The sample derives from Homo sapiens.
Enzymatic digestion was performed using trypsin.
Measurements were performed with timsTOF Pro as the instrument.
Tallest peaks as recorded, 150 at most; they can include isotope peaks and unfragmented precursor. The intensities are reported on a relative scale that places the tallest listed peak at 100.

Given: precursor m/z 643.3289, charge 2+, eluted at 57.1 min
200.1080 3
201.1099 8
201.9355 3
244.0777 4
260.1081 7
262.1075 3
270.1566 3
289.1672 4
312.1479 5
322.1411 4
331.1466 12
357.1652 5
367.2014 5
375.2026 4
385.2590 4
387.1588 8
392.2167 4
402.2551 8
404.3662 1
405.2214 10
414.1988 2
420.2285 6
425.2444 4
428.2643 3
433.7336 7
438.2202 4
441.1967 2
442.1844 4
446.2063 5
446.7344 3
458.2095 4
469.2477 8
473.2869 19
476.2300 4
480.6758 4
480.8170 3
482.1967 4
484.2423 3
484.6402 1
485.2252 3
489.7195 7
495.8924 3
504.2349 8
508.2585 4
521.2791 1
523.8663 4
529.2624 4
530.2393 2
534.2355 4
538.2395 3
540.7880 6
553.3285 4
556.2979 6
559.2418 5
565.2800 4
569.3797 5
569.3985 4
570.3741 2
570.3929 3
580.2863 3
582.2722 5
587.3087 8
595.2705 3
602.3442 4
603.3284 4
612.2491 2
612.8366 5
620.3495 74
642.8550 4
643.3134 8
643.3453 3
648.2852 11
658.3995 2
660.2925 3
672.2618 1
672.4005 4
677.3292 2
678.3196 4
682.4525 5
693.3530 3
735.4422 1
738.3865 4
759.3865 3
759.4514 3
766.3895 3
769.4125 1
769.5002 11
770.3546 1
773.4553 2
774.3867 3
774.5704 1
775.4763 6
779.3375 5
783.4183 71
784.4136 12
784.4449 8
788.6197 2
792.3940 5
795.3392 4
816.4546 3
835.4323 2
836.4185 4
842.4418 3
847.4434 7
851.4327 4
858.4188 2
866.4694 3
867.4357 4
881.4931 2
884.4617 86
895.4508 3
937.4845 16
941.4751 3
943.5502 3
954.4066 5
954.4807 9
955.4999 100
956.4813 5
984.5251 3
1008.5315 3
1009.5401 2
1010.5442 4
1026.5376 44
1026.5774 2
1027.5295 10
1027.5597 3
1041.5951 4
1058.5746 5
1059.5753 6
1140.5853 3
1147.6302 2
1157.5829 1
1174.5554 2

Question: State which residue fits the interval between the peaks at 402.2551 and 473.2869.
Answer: The residue mass of alanine (A) is 71.0371, which matches the gap of 71.0318.

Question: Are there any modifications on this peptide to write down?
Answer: No reportable modification.

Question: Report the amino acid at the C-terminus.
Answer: The residue is arginine (R).

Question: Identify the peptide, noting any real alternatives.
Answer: GAMAATYFALNR, probability 0.99

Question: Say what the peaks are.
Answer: 260.11 is b3, 289.17 is y2, 331.15 is b4, 392.22 is y6^2+, 402.26 is y3, 433.73 is y7-18^2+, 469.25 is y8-18^2+, 473.29 is y4, 485.23 is b6-18, 603.33 is y5-17, 620.35 is y5, 648.29 is b7-18, 766.39 is y6-17, 783.42 is y6, 795.34 is b8-18, 866.47 is y7-18, 867.44 is y7-17, 884.46 is y7, 937.48 is y8-18, 955.50 is y8, 1008.53 is y9-18, 1009.54 is y9-18 iso1, 1026.54 is y9, 1157.58 is y10

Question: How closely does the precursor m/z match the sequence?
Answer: The calculated m/z is 643.3215, so the error is +11.5 ppm.